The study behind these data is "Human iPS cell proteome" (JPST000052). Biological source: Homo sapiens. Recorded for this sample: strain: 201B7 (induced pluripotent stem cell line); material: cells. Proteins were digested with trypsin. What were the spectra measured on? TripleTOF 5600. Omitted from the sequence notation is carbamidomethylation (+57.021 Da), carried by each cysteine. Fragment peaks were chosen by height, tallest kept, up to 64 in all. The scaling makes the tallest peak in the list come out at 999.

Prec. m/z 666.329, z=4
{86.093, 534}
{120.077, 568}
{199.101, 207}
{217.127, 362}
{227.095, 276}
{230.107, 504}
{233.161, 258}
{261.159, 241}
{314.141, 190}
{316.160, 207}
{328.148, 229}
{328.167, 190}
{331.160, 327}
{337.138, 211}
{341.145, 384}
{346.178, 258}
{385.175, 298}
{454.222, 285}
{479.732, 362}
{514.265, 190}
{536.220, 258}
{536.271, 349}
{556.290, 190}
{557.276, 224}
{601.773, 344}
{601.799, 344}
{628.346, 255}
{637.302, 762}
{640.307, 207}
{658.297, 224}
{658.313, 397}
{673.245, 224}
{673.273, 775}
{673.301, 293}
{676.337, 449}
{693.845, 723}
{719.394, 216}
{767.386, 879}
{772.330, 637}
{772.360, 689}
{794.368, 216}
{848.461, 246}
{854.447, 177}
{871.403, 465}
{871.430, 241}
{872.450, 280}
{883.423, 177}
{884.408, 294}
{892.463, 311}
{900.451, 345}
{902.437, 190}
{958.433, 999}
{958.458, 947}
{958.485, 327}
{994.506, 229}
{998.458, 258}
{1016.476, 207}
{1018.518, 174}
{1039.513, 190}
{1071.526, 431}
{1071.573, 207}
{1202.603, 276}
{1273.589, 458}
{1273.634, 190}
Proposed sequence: TQTPFTPENLFLAMLSVVHCNSR [99%]
Chemical formula: C117H184N32O35S2
Calculated mass: 2661.3043 Da
Bonds covered: 16 of 22
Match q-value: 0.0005
From protein: Periphilin-1 (PPHLN1, Q8NEY8)
Protein's organism: Homo sapiens
Precursor neutral mass: 2661.287 Da
Residues whose order the peaks leave open: P4-T6, P7-E8, C20-R23
Fragment matches:
{86.093, 534} "?"
{120.077, 568} "?"
{199.101, 207} "?"
{217.127, 362} "?"
{227.095, 276} "?"
{230.107, 504} "b2"
{233.161, 258} "?"
{261.159, 241} "internal LF"
{314.141, 190} "b3-NH3"
{316.160, 207} "?"
{328.148, 229} "y5-H2O++"
{328.167, 190} "internal TPF-H2O"
{331.160, 327} "b3"
{337.138, 211} "y5++"
{341.145, 384} "internal PEN"
{346.178, 258} "internal TPF"
{385.175, 298} "?"
{454.222, 285} "?"
{479.732, 362} "y8++"
{514.265, 190} "?"
{536.220, 258} "y4"
{536.271, 349} "y9++"
{556.290, 190} "?"
{557.276, 224} "b5-H2O"
{601.773, 344} "?"
{601.799, 344} "y10++"
{628.346, 255} "?"
{637.302, 762} "y11++"
{640.307, 207} "?"
{658.297, 224} "?"
{658.313, 397} "b6-H2O"
{673.245, 224} "?"
{673.273, 775} "y5"
{673.301, 293} "?"
{676.337, 449} "b6"
{693.845, 723} "y12++"
{719.394, 216} "?"
{767.386, 879} "y13++"
{772.330, 637} "?"
{772.360, 689} "y6"
{794.368, 216} "?"
{848.461, 246} "?"
{854.447, 177} "y22+++"
{871.403, 465} "?"
{871.430, 241} "y7"
{872.450, 280} "y15-NH3++"
{883.423, 177} "?"
{884.408, 294} "b8-H2O"
{892.463, 311} "?"
{900.451, 345} "?"
{902.437, 190} "b8"
{958.433, 999} "?"
{958.458, 947} "y8"
{958.485, 327} "?"
{994.506, 229} "?"
{998.458, 258} "b9-H2O"
{1016.476, 207} "b9"
{1018.518, 174} "?"
{1039.513, 190} "?"
{1071.526, 431} "y9"
{1071.573, 207} "?"
{1202.603, 276} "y10"
{1273.589, 458} "?"
{1273.634, 190} "y11"